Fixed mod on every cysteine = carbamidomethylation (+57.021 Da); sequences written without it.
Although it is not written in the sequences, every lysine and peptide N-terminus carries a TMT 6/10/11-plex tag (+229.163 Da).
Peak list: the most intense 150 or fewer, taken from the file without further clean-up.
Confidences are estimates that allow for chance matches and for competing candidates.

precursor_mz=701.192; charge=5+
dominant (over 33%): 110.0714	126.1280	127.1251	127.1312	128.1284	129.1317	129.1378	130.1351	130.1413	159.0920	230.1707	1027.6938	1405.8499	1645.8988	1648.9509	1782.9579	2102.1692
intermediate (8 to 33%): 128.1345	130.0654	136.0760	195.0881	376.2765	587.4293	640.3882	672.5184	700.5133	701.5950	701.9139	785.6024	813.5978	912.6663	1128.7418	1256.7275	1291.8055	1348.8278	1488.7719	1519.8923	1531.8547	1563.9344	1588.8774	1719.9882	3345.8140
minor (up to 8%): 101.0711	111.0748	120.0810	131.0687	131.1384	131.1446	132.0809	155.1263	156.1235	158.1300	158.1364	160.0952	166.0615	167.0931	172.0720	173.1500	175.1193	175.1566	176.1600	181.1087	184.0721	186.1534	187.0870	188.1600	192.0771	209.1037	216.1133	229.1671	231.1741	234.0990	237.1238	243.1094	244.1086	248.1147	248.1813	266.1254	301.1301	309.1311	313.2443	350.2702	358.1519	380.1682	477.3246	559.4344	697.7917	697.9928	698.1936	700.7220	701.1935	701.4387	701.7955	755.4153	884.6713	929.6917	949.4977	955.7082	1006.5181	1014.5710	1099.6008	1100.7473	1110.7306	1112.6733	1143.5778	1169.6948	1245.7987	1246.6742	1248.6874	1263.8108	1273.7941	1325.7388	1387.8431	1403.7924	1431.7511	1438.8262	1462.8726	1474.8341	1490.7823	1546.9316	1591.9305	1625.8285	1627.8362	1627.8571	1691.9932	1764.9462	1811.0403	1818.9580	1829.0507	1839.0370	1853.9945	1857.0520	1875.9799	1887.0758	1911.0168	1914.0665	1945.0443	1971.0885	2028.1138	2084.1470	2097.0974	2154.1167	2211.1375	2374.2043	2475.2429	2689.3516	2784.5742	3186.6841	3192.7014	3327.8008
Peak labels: y1 (376.28), y2 (477.32), y3 (640.39), y4 (755.42), y5 (1112.67), y6 (1169.69), y7 (1256.73), y8 (1403.79), y9 (1474.83), y10 (1531.85), y11 (1588.88), y12 (1645.90), y13 (1782.96), y14 (1853.99), y15 (1911.02), y16 (2097.10), y17 (2154.12), y18 (2211.14), y19 (2374.20), y20 (2475.24), y22 (2689.35), b1 (587.43), b3 (813.60), b4 (912.67), b5 (1027.69), b6 (1128.74), b7 (1291.81), b8 (1348.83), b9 (1405.85), b10 (1591.93), b11 (1648.95), b12 (1719.99), b13 (1857.05), b14 (1914.07), b15 (1971.09), b16 (2028.11), y13-H2O (1764.95), b6-H2O (1110.73), b7-H2O (1273.79), b9-H2O (1387.84), b13-H2O (1839.04), a1 (559.43), a2 (672.52), a3 (785.60), a4 (884.67), a6 (1100.75), a7 (1263.81), a10 (1563.93), a12 (1691.99), a13 (1829.05), prec-NH3 5+ (697.79), prec 5+ (701.19), int(HG-CO) (167.09), int(GGG) (172.07), int(AH-CO) (181.11), int(HG) (195.09), int(AH) (209.10), int(GW-CO) (216.11), int(GGGA) (243.11), int(GW) (244.11), int(GAH) (266.13), int(GGW) (301.13), int(HGGG) (309.13), int(GGWG) (358.15), imm. H (110.07), imm. F (120.08), imm. Y (136.08), imm. W (159.09), tag ion (230.17), reporter (126.13), reporter (127.13), reporter (127.13), reporter (128.13), reporter (128.13), reporter (129.13), reporter (129.14), reporter (130.14), reporter (130.14), reporter (131.14), reporter (131.14), imm. H M+1 (111.07), imm. W M+1 (160.10), tag ion M+1 (231.17), prec-NH3 5+ M+1 (697.99), prec-NH3 5+ M+2 (698.19)
Best match: KIIVDTYGGWGAHGGGAFSGKDYTK, probability 99%
Modifications: only the fixed ones | Theoretical neutral mass: 3500.9228 Da | Matched intensity: 81%

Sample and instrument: The sample originates from Homo sapiens. Sample details: strain: iPSC line with NKX2-1 GFP and SFTPC tdTomato reporters; material: iPSC-derived alveolar epithelial type 2 cells; genotype: doxycycline-inducible KRAS G12D in AAVS1; extract: whole proteome; tmt mix: doxycycline vs vehicle. The proteins were cleaved with trypsin. What were the spectra measured on? Q Exactive HF-X. Charge deconvolution was applied to those fragments whose charge was readable.